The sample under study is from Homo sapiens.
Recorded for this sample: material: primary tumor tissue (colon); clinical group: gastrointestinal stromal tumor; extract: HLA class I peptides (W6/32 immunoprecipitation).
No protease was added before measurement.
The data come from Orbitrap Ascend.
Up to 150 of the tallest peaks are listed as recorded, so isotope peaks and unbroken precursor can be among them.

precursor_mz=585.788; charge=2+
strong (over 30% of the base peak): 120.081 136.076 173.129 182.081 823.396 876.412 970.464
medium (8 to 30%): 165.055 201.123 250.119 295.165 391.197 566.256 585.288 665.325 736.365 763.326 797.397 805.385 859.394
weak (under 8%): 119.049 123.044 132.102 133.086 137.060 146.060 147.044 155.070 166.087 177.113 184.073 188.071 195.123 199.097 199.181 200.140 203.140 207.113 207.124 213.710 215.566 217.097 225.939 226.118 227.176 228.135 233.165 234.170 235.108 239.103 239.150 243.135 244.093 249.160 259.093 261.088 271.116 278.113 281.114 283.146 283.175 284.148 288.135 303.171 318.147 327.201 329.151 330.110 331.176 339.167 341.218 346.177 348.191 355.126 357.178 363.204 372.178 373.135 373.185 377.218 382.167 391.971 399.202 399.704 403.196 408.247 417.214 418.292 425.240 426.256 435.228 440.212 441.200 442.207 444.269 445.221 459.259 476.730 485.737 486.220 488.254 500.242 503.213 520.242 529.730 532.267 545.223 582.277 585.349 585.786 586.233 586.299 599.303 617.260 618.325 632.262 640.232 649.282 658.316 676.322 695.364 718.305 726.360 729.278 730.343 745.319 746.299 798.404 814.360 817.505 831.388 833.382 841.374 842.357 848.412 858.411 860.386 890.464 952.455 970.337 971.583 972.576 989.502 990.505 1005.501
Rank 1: NYLEENLLY - firm, 99%
PTMs: none; Molecular formula: C54H79N11O18; Monoisotopic mass: 1169.5605 Da; Backbone bonds with an ion: 7 of 8; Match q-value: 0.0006; From protein: ATP-dependent RNA helicase DHX30 (DHX30, Q7L2E3); Order not shown by the fragments: N1-Y2
Labelled peaks: 182.08 is y1 | 295.17 is y2 | 408.25 is y3 | 278.11 is b2 | 391.20 is b3 | 520.24 is b4 | 649.28 is b5 | 763.33 is b6 | 876.41 is b7 | 989.50 is b8 | 261.09 is b2-NH3 | 503.21 is b4-NH3 | 632.26 is b5-NH3 | 745.32 is b6-H2O | 746.30 is b6-NH3 | 250.12 is a2 | 363.20 is a3 | 848.41 is a7 | 585.79 is precursor++ | 339.17 is int. ENL-H2O | 341.22 is int. NLL | 355.13 is int. EEN-H2O | 357.18 is int. ENL | 372.18 is int. LEE | 373.14 is int. EEN | 486.22 is int. LEEN | 136.08 is imm(Y) | 990.51 is b8 M+1